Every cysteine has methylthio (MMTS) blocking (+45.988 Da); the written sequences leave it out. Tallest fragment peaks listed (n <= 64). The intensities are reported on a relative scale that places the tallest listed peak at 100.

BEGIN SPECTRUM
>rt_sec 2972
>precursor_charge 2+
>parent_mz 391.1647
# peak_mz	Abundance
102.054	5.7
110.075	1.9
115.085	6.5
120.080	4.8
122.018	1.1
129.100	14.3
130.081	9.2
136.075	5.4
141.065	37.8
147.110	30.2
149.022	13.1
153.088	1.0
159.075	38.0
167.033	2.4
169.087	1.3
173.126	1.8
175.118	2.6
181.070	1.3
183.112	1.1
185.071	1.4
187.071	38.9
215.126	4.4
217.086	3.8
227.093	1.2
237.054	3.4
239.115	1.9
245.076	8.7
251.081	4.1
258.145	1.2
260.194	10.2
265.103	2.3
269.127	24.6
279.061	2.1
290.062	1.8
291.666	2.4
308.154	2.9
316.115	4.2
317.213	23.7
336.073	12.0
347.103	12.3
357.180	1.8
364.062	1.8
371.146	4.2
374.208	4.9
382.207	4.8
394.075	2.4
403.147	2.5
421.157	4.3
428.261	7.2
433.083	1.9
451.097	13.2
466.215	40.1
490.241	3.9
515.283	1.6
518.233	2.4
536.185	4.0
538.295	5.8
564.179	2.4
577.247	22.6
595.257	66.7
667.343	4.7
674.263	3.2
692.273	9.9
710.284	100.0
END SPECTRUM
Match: ADECGLK [very high, 99%]
PTMs: only the fixed ones; Theoretical neutral mass: 780.3146 Da; Mass error: +0.3 ppm; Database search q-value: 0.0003; Protein match: Cystatin domain-containing protein (HPBE_LOCUS12496, A0A183FVV0); Protein positions: 61-67; Protein's organism: Heligmosomoides polygyrus
Ion assignments:
102.054 → Imm-E
147.110 → y1
159.075 → a2
187.071 → b2
245.076 → internal-DE
260.194 → y2
316.115 → b3
317.213 → y3
394.075 → internal-DEC
451.097 → internal-DECG
466.215 → y4
577.247 → y5-H2O
595.257 → y5
692.273 → y6-H2O
710.284 → y6

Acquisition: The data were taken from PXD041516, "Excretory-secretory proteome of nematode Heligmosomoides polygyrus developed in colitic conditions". The sample under study is from Heligmosomoides polygyrus bakeri. Sample conditions: material: excretory-secretory products; time: L4 stage (6 days post infection). Proteins were subjected to digestion with trypsin. Source instrument: LTQ Orbitrap Elite.